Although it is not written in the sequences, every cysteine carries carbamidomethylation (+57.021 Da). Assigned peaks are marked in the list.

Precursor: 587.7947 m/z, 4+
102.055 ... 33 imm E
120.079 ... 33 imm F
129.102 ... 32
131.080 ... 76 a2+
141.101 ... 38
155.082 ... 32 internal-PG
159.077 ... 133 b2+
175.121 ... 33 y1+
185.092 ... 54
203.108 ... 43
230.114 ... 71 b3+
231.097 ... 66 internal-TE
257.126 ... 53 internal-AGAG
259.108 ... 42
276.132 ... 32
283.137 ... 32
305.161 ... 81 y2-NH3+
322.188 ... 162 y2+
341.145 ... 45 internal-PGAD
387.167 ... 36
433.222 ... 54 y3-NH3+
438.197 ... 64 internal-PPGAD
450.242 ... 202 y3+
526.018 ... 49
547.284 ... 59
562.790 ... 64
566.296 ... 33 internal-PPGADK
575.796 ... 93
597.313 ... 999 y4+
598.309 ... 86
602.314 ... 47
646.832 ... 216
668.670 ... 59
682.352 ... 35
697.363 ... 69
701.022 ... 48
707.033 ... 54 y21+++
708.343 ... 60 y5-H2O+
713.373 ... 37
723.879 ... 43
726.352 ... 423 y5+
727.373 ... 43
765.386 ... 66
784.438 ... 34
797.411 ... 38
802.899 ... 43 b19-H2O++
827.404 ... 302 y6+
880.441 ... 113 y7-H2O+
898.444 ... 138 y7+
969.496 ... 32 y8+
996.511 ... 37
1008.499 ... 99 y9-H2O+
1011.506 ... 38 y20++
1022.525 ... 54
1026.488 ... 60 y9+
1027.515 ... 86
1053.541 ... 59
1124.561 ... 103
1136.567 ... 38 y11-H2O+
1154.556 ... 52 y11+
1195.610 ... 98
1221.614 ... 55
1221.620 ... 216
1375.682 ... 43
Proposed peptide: SAAPPGADKKAEAGAGAATEFQFR, 0.99
Formula: C102H158N30O34; Monoisotopic mass: 2347.1557 Da; Backbone bonds with an ion: 13 of 23; Observed mass: 2347.150 Da

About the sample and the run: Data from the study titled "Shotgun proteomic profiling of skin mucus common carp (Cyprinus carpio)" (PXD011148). The sample was obtained from Cyprinus carpio. Sample conditions: material: skin mucus; treatment: Ichthyophthirius multifiliis exposure by cohabitation; time: 9 days post-exposure; group: exposed 9 days. The protein sample was treated with trypsin for digestion. Acquisition instrument: TripleTOF 5600.